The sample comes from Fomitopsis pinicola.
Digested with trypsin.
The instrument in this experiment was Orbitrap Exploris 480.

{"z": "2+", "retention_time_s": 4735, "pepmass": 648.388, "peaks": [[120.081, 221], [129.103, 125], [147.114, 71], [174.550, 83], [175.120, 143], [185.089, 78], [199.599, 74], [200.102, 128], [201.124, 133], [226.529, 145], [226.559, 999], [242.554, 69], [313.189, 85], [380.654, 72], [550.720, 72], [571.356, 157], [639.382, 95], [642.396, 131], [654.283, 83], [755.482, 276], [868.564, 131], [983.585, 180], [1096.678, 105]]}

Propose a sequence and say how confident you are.
QALDIIAPVLSR
Match confidence: almost certain
Close rivals: n/a

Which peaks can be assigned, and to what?
755.482 -> y7, 983.585 -> y9, 571.356 -> y5, 175.120 -> y1, 868.564 -> y8, 642.396 -> y6, 200.102 -> b2, 1096.678 -> y10, 639.382 -> parent-H2O++, 313.189 -> b3

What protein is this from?
Non-specific serine/threonine protein kinase (FOMPIDRAFT_150002, S8EFI8, Fomitopsis schrenkii), residues 1743 to 1754.

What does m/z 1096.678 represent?
The ion y10 gives the peak at m/z 1096.678; it corresponds to the last 10 residues (LDIIAPVLSR), charge 1+.

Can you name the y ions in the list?
y1, y5, y6, y7, y8, y9 and y10.